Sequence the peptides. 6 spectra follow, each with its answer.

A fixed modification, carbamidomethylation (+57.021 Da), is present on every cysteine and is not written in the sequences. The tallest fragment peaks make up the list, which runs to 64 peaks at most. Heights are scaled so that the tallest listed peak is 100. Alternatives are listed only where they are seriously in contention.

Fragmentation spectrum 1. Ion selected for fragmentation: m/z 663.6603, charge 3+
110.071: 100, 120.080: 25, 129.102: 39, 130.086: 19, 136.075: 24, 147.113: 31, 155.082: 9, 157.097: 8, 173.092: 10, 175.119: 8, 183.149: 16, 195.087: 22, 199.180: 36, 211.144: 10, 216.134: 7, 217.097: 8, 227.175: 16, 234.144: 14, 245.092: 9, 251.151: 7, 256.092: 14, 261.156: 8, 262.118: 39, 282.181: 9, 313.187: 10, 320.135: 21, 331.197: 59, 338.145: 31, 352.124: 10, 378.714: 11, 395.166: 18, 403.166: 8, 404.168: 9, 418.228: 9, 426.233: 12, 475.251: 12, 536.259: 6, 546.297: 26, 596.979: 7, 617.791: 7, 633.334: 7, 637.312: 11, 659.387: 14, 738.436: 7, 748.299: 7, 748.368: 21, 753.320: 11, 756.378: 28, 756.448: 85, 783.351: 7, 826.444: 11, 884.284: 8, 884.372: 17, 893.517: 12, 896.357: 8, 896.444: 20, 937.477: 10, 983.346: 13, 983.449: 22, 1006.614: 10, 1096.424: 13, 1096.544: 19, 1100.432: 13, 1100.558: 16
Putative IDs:
1. AEHGPTCMVLHPLAGSPSK: high
Mods: only the fixed ones
Assigned peaks: 110.071: imm(H), 331.197: y3, 129.102: y1-H2O, 147.113: y1, 338.145: b3, 320.135: b3-H2O, 130.086: y1-NH3, 395.166: b4, 234.144: y2, 475.251: y5, 426.233: internal PLAGS, 378.714: y8 2+, 313.187: y3-H2O, 173.092: a2, 418.228: y4, 282.181: internal PLA, 157.097: y3-H2O 2+, 216.134: y2-H2O

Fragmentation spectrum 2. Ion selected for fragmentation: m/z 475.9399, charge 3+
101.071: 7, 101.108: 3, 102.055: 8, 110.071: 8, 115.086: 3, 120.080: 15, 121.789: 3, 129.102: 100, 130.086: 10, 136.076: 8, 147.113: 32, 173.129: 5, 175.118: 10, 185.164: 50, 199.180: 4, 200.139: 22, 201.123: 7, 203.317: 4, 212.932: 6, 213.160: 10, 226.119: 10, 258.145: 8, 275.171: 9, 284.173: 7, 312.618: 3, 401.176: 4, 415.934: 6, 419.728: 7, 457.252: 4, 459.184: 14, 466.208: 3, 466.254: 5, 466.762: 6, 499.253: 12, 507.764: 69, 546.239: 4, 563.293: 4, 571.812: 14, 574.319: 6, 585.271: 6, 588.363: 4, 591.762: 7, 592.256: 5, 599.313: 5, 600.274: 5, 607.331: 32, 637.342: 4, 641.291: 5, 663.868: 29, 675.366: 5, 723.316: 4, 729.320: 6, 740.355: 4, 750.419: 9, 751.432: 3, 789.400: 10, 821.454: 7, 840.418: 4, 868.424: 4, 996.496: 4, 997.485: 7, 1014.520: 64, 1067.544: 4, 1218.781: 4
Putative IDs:
1. VLAKPQNTAEVQK: fairly high
Mods: none
Assigned peaks: 129.102: y1-H2O, 507.764: y9 2+, 1014.520: y9, 185.164: a2, 607.331: y11 2+, 147.113: y1, 663.868: y12 2+, 200.139: internal AK, 571.812: y10 2+, 499.253: y9-NH3 2+, 130.086: y1-NH3, 226.119: internal PQ, 213.160: b2, 275.171: y2, 258.145: y2-NH3, 102.055: imm(E), 101.071: imm(Q), 997.485: y9-NH3, 574.319: y5, 641.291: internal PQNTAE, 675.366: y6, 563.293: y10-NH3 2+, 101.108: imm(K)

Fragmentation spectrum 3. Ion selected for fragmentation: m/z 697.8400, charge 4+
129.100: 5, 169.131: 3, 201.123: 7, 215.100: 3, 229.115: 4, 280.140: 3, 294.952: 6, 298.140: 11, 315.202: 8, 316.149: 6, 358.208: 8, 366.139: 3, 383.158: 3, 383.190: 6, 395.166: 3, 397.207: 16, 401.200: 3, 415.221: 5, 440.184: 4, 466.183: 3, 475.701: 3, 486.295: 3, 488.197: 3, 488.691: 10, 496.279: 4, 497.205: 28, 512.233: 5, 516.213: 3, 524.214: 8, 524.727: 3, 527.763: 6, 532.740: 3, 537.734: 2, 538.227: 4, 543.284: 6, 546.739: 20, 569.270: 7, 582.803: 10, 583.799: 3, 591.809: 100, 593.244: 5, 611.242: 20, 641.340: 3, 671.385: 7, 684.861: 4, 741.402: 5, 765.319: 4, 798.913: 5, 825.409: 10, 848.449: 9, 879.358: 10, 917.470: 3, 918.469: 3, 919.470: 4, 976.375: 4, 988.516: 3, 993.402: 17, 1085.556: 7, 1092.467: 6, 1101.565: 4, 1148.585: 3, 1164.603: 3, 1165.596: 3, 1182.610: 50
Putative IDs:
1. AAHDESPGNNVVDISVPPTTDGQKPNK as its M+1 isotope: fairly high
Mods: none
Assigned peaks: 591.809: y11 2+, 1182.610: y11, 497.205: b10 2+, 546.739: b11 2+, 611.242: b6, 993.402: b10, 397.207: internal PPTT, 298.140: internal DIS-H2O, 488.691: b10-NH3 2+, 582.803: y11-H2O 2+, 879.358: b9, 848.449: y16 2+, 524.214: b5, 358.208: y3, 201.123: internal IS, 1085.556: y10, 671.385: y6, 543.284: y10 2+, 1092.467: b11, 316.149: internal DIS, 798.913: y15 2+, 741.402: y14 2+, 512.233: internal PPTTD, 415.221: internal VDIS, 765.319: b8, 976.375: b10-NH3, 684.861: y13 2+, 538.227: b11-NH3 2+, 440.184: b9 2+, 641.340: y12 2+, 280.140: b3, 988.516: y9, 1165.596: y11-NH3, 1164.603: y11-H2O, 488.197: b10-H2O 2+, 383.158: b8 2+, 395.166: b4, 537.734: b11-H2O 2+

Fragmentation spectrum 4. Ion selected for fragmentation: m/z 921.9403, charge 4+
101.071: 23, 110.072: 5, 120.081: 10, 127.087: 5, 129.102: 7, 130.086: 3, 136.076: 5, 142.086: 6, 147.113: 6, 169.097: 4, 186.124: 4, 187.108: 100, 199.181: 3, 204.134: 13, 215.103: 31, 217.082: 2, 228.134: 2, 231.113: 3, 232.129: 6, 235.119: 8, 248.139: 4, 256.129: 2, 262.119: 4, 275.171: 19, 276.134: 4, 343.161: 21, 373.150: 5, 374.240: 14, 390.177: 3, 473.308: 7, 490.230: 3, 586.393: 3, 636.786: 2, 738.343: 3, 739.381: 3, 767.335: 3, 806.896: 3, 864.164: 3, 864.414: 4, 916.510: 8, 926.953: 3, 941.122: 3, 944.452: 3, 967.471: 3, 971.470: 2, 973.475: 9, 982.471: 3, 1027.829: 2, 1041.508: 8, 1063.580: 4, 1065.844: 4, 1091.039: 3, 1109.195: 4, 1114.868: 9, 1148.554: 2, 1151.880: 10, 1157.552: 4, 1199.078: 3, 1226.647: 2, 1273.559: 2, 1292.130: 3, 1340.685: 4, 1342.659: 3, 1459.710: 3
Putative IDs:
1. N(deam)VQFNYPHTSVTDVTQNNFHNYFGGSEIVVAGK: high
Mods: deamidation on N1
Assigned peaks: 187.108: a2, 215.103: b2, 101.071: imm(Q), 343.161: b3, 275.171: y3, 374.240: y4, 204.134: y2, 120.081: imm(F), 1114.868: y30 3+, 973.475: y27 3+, 1041.508: y19 2+, 916.510: y10, 235.119: internal PH, 129.102: y1-H2O, 473.308: y5, 147.113: y1, 110.072: imm(H), 136.076: imm(Y), 262.119: internal FN, 1063.580: y11, 1157.552: y31 3+, 276.134: internal QF, 186.124: y2-H2O, 248.139: internal QF-CO, 1340.685: y13, 1065.844: y29 3+, 926.953: y17 2+, 1199.078: y22 2+, 739.381: y14 2+, 586.393: y6, 390.177: internal QFN, 1459.710: y27 2+, 941.122: y26 3+, 1091.039: y20 2+, 490.230: b4, 1342.659: y25 2+, 130.086: y1-NH3, 1292.130: y24 2+, 767.335: b6, 982.471: y18-NH3 2+, 1148.554: y21 2+, 228.134: internal VQ, 1226.647: y12, 1027.829: y28 3+, 217.082: internal TD

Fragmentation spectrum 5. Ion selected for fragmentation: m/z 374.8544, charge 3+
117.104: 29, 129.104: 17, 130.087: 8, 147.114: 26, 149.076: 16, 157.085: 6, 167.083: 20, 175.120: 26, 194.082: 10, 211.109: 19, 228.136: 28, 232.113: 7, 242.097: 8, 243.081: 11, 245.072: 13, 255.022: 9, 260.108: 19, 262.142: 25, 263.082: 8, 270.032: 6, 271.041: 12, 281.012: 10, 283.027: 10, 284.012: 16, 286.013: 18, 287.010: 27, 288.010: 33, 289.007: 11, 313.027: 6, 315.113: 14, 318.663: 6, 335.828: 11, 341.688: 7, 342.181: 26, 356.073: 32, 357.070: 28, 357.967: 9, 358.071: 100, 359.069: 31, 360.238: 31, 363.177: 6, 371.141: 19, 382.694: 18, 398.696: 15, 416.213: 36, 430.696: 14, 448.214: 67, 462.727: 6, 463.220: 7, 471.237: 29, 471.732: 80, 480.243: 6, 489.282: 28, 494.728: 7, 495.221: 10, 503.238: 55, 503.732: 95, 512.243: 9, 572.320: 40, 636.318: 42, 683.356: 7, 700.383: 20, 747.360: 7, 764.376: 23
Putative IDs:
1. VQMQM(ox)EGKR: high
Mods: oxidation on M5
Assigned peaks: 503.732: y8-NH3 2+, 448.214: y7 2+, 503.238: y8-H2O 2+, 636.318: y5, 572.320: y5-CH4SO, 416.213: y7-CH4SO 2+, 360.238: y3, 489.282: y4, 228.136: b2, 175.120: y1, 764.376: y6, 700.383: y6-CH4SO, 211.109: b2-NH3, 382.694: y6 2+, 512.243: y8 2+, 480.243: y8-CH4SO 2+, 318.663: y5 2+

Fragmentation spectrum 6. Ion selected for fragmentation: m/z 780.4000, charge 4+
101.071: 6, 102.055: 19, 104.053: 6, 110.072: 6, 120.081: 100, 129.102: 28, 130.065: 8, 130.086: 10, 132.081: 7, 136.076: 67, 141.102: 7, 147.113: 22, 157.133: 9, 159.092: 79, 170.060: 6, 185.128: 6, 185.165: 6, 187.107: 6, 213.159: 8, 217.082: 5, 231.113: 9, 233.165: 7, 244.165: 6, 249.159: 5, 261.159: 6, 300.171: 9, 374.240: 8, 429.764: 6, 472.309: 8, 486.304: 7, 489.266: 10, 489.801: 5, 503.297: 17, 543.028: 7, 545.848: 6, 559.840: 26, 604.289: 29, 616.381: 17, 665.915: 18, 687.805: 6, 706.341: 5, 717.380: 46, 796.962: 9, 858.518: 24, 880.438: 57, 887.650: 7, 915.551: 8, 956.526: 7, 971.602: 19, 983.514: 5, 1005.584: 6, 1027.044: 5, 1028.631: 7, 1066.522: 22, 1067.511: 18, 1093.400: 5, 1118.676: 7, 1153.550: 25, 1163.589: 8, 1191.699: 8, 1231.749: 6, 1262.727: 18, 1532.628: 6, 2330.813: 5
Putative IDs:
1. RKLEFALLFLVFDEN(deam)ESWYLDDNIK: high
Mods: deamidation on N15
Assigned peaks: 120.081: imm(F), 159.092: imm(W), 136.076: imm(Y), 880.438: y7, 717.380: y6, 604.289: y5, 129.102: y1-H2O, 559.840: b9 2+, 1153.550: y9, 858.518: b7, 1066.522: y8, 147.113: y1, 971.602: b8, 102.055: imm(E), 665.915: b11 2+, 616.381: b10 2+, 489.266: y4, 130.086: y1-NH3, 157.133: internal AL-CO, 796.962: b13 2+, 213.159: internal LV, 374.240: y3, 233.165: internal LF-CO, 1118.676: b9, 486.304: b8 2+, 185.165: internal LV-CO, 1231.749: b10, 429.764: b7 2+, 261.159: internal LF, 185.128: internal AL, 983.514: b16 2+, 1027.044: b17 2+, 217.082: internal ES

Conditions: Material from Homo sapiens was analysed. Peptides were generated by digestion with trypsin. Peptides were fragmented with HCD.